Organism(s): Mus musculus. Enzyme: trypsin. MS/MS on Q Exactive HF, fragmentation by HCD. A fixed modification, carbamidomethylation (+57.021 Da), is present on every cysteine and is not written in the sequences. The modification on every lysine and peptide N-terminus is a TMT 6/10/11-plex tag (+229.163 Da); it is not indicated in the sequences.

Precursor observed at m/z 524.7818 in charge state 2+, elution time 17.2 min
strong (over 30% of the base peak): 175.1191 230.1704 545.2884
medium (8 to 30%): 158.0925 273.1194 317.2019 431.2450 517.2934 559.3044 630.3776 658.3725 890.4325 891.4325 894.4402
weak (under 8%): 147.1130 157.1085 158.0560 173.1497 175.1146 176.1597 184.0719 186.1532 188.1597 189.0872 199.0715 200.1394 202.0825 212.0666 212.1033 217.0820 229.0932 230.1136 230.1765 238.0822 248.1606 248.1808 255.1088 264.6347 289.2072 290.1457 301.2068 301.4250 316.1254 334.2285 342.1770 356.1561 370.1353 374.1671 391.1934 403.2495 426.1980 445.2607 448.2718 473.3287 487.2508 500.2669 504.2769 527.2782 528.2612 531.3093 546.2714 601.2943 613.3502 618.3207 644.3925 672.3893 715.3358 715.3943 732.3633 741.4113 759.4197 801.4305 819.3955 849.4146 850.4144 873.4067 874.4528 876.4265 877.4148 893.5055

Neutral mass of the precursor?
(m/z − 1.00728) × 2 = 1047.549 Da.

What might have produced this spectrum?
{"SNNLTDR": "confident"}

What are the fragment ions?
mz,ion
175.1191,y(1)
545.2884,b(3)
230.1704,cleaved tag
431.2450,b(2)
158.0925,y(1)-NH3
517.2934,a(3)
273.1194,y(2)-NH3
630.3776,a(4)
658.3725,b(4)
317.2019,b(1)
874.4528,b(6)
374.1671,y(3)-NH3
229.0932,int(NN)
290.1457,y(2)
289.2072,a(1)
504.2769,y(4)
391.1934,y(3)
601.2943,y(5)-NH3
528.2612,b(3)-NH3
217.0820,int(TD)
618.3207,y(5)
403.2495,a(2)
157.1085,y(1)-H2O
759.4197,b(5)
732.3633,y(6)
715.3358,y(6)-NH3
342.1770,int(NNL)
189.0872,int(TD-CO)
527.2782,b(3)-H2O
487.2508,y(4)-NH3
741.4113,b(5)-H2O
199.0715,int(TD-H2O)

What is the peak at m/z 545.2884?
At m/z 545.2884: b(3), corresponding to the first 3 residues (SNN), charge 1+.

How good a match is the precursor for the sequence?
The m/z calculates to 524.7829, so the error is -2.0 ppm.